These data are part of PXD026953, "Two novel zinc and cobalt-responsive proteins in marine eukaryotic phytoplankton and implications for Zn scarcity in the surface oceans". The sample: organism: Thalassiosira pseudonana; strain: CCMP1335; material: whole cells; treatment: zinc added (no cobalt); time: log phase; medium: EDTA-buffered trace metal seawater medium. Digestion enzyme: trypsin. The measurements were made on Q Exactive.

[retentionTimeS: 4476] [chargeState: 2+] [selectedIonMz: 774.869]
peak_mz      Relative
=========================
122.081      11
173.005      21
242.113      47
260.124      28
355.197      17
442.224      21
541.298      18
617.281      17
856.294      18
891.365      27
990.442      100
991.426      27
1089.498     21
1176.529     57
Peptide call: TGTLSVVC[Carbamidomethyl]NSPEER
ID confidence: high, 90%
PTMs: carbamidomethylation on C8
Chemical formula: C62H105N19O25S
Monoisotopic mass: 1547.7250 Da
Bond coverage: 6 of 13
Protein: aspartate transaminase (AAT2, B8BQR8)
Residues: 268-281
Observed mass: 1547.723 Da
Order not shown by the fragments: T1-T3, C8-N9, S10-R14
Peak annotations:
* 242.113 = b3-H2O+
* 260.124 = b3+
* 355.197 = b4-H2O+
* 442.224 = b5-H2O+
* 541.298 = b6-H2O+
* 617.281 = y5+
* 891.365 = y7+
* 990.442 = y8+
* 1089.498 = y9+
* 1176.529 = y10+